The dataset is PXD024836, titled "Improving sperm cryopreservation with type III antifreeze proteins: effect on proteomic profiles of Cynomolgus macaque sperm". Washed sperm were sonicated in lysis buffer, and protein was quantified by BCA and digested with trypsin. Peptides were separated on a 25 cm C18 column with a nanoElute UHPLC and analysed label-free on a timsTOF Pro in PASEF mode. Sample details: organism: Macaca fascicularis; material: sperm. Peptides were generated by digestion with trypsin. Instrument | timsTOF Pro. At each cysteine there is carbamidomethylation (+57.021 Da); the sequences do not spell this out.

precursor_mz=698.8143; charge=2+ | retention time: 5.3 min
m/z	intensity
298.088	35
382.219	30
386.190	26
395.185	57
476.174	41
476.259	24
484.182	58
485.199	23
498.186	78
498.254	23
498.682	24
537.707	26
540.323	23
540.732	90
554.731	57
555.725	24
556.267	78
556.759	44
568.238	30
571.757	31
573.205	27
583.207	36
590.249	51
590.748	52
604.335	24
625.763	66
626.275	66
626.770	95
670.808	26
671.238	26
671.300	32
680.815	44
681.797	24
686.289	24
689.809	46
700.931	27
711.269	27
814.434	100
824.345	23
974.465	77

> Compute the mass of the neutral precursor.
Neutral mass: 1395.614 Da; formula: (m/z − 1.00728) × 2.

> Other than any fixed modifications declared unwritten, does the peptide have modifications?
The answer is no.

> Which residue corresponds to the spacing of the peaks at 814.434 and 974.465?
Difference 160.031, in line with cysteine (C) with carbamidomethylation (residue mass 160.031).

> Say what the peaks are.
y8 (814.434); b9 2+ (498.186); y10 2+ (556.267); y9 (974.465); b12 2+ (625.763); b10 2+ (554.731); b11 2+ isotope (590.748); b11 2+ (590.249); parent-H2O 2+ (689.809); b5 (583.207)

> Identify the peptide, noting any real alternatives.
GPMHCSSTHIAAK (prob. 99%)

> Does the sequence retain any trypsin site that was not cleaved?
None.

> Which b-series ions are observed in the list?
b5, b9, b10, b11 and b12.

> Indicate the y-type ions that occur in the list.
y8, y9 and y10.